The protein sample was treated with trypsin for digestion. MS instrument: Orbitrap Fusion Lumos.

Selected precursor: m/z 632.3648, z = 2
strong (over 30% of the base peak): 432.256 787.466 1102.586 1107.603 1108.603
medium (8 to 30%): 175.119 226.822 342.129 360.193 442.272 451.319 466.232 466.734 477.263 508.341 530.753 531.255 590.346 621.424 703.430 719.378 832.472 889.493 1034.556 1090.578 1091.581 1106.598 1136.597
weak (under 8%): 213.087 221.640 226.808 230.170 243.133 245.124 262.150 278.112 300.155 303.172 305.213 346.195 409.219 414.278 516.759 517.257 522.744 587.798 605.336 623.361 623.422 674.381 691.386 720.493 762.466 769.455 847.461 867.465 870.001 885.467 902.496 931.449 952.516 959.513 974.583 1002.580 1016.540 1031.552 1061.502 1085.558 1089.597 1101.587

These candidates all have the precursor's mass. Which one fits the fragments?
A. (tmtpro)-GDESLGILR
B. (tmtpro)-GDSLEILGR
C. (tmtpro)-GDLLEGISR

Option: C; peptide: (tmtpro)-GDLLEGISR. Matched b and y ion counts: 5 for A, 5 for B and 12 for C.

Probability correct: 0.99
Annotated peaks:
y1 175.12
y2-NH3 245.12
y2 262.15
LEG internal 300.16
intact tag 305.21
y4 432.26
b2 477.26
b3 590.35
parent-H2O(2+) 623.36
y6 674.38
b4 703.43
y7-H2O 769.46
y7 787.47
b5 832.47
y8-NH3 885.47
b6 889.49
y8 902.50
a7 974.58
b7 1002.58